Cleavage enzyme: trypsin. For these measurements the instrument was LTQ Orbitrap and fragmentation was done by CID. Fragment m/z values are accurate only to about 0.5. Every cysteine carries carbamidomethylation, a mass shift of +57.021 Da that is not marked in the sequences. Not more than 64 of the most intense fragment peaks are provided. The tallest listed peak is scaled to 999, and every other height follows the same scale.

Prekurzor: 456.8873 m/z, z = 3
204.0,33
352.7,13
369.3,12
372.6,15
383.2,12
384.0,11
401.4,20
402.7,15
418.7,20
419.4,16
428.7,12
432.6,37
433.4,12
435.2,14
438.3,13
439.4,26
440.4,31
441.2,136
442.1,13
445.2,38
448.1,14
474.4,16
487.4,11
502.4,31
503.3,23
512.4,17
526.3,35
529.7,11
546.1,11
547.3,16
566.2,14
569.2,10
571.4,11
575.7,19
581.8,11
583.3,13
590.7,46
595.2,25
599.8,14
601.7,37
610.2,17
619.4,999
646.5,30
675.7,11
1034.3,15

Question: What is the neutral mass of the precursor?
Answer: Take the m/z, subtract 1.00728, multiply what remains by 3, and you get 1367.640 Da.

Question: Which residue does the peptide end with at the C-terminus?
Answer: Lysine, i.e. K.

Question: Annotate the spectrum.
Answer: 204.0 is y_2; 646.5 is y_6; 526.3 is y_9++; 590.7 is y_10++; 619.4 is y_11++; 595.2 is b_5

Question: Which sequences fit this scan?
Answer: MGENYKVDVEGK, probability 0.99

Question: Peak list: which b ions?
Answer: b5.

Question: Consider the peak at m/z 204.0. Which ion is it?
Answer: m/z 204.0 is y_2: the last 2 residues (GK), charge 1+.

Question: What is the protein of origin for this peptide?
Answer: Chaperone protein DnaK (dnaK, A0A136WDK1, Anaerotignum neopropionicum), residues 73 to 84.